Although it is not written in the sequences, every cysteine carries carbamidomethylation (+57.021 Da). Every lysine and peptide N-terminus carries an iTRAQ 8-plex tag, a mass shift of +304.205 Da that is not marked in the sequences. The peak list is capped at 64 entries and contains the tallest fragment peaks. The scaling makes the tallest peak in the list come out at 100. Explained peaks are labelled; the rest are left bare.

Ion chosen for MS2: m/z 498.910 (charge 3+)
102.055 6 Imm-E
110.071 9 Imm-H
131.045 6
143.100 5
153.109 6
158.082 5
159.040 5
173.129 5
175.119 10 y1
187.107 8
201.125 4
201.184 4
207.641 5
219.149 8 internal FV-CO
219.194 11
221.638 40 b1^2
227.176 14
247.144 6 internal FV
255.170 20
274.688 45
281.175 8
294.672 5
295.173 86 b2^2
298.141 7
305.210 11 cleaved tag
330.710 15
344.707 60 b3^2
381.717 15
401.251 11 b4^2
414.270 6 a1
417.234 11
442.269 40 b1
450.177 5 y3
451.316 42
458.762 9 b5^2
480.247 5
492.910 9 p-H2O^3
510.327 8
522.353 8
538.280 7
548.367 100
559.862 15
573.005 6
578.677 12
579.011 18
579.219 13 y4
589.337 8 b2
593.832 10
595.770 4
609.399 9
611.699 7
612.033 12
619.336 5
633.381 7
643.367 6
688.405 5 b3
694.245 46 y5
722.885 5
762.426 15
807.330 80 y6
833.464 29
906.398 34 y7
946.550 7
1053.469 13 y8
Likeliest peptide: HFVLDECDR [probable]
Explained intensity: 49% | Bond coverage: 7 of 8 | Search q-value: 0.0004 | Taxon: Phaeodactylum tricornutum | Measured neutral mass: 1493.708 Da

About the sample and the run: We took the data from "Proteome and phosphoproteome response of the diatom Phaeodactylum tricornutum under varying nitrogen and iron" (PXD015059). Derived from Phaeodactylum tricornutum. Sample details: material: cells. Proteolysis was carried out with trypsin. The spectra were recorded on LTQ Orbitrap Velos.